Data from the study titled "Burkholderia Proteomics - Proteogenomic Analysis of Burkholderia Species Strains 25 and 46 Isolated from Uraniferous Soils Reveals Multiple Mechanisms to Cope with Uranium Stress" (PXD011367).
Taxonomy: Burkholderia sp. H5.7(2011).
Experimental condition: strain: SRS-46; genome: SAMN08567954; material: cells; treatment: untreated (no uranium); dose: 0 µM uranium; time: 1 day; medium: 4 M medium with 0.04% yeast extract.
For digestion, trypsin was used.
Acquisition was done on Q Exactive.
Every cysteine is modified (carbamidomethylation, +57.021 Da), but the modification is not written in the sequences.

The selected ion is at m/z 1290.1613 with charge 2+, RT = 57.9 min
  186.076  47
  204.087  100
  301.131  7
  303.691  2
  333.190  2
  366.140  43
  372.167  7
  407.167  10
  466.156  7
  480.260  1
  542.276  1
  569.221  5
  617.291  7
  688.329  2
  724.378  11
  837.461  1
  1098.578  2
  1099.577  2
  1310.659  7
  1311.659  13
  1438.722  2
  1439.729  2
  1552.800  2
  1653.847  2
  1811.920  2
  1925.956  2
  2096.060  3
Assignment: NWAIGLNGTTLQPDNFLPFFGTR
Confidence in the match: good, 90%
Chemical formula: C120H175N31O33
Calculated monoisotopic mass: 2578.2969 Da
Mass error: +4.3 ppm
Peak assignments: y3 (333.190), y4 (480.260), y6 (724.378), y7 (837.461), y9 (1098.578), y11 (1310.659), y12 (1438.722), b2 (301.131), b3 (372.167), b5 (542.276), y9 13C (1099.577), y12 13C (1439.729)